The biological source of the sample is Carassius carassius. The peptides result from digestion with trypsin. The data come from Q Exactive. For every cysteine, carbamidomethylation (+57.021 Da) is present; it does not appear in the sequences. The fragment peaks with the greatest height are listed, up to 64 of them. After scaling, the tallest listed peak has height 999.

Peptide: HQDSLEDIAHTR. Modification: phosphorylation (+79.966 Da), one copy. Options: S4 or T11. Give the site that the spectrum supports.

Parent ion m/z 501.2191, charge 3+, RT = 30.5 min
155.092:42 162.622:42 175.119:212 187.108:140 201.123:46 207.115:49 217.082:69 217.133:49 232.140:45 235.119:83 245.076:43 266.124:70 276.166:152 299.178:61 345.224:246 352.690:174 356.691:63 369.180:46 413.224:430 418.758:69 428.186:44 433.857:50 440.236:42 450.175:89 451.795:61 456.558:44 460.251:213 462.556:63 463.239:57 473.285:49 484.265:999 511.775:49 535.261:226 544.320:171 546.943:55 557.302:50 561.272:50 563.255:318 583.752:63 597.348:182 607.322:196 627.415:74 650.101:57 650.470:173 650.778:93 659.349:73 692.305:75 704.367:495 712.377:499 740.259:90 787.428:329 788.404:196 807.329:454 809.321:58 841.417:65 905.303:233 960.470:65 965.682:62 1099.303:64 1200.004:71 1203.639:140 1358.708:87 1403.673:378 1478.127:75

The answer is S4, corresponding to HQDS[Phospho]LEDIAHTR. The site that agrees with y3 at 413.224, y4 at 484.265 and y6 at 712.377 is S4 and not T11.

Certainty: 99%
Assignments: y1 +R at 175.12; y2 +T at 276.17; y3 +H at 413.22; y3^2+ at 207.12; y4 +A at 484.27; y5 +I at 597.35; y5^2+ at 299.18; y6 +D at 712.38; y6^2+ at 356.69; y7 +E at 841.42; b2 +HQ at 266.12; b7 at 905.30; b4-H3PO4 at 450.18; b5-H3PO4 at 563.26; b6-H3PO4 at 692.31; b7-H3PO4 at 807.33; internal ED-CO at 217.08; internal ED at 245.08